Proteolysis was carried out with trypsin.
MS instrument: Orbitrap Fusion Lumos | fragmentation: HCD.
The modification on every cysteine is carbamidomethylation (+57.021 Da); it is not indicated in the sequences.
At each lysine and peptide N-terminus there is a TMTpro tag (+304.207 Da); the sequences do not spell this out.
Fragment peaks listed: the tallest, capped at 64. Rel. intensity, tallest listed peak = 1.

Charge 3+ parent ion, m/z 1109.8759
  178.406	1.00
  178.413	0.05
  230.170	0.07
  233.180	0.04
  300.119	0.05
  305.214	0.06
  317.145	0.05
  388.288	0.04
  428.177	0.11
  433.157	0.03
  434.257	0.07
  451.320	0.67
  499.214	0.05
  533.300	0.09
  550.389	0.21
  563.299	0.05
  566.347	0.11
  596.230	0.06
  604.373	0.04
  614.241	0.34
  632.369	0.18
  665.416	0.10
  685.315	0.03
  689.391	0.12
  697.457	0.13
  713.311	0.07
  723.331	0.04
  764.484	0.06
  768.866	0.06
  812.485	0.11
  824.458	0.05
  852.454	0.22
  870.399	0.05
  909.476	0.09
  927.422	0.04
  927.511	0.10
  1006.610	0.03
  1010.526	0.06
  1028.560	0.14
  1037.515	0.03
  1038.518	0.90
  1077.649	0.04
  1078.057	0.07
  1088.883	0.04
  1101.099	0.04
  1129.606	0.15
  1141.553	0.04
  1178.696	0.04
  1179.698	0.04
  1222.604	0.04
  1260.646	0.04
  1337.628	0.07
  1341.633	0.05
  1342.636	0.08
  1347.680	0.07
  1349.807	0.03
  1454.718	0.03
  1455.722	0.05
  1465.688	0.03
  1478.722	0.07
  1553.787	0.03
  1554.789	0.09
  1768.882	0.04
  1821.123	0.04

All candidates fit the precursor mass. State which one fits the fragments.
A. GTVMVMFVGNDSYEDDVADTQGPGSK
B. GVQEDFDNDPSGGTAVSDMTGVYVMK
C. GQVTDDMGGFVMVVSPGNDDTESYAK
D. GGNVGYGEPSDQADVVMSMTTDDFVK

The answer is D, GGNVGYGEPSDQADVVMSMTTDDFVK. Compare the matched b and y ions: 2 for A, 2 for B, 1 for C and 19 for D.

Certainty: firm
Peak annotations:
- 300.119: internal-PSD
- 305.214: cleaved tag
- 428.177: internal-PSDQ
- 433.157: internal-TTDD
- 451.320: y1
- 499.214: internal-PSDQA
- 533.300: b3
- 550.389: y2
- 604.373: a4
- 614.241: internal-PSDQAD
- 632.369: b4
- 689.391: b5
- 697.457: y3
- 812.485: y4
- 824.458: a6
- 852.454: b6
- 909.476: b7
- 927.511: y5
- 1010.526: a8
- 1028.560: y6
- 1038.518: b8
- 1129.606: y7
- 1222.604: b10
- 1260.646: y8
- 1337.628: b11
- 1347.680: y9
- 1465.688: b12
- 1478.722: y10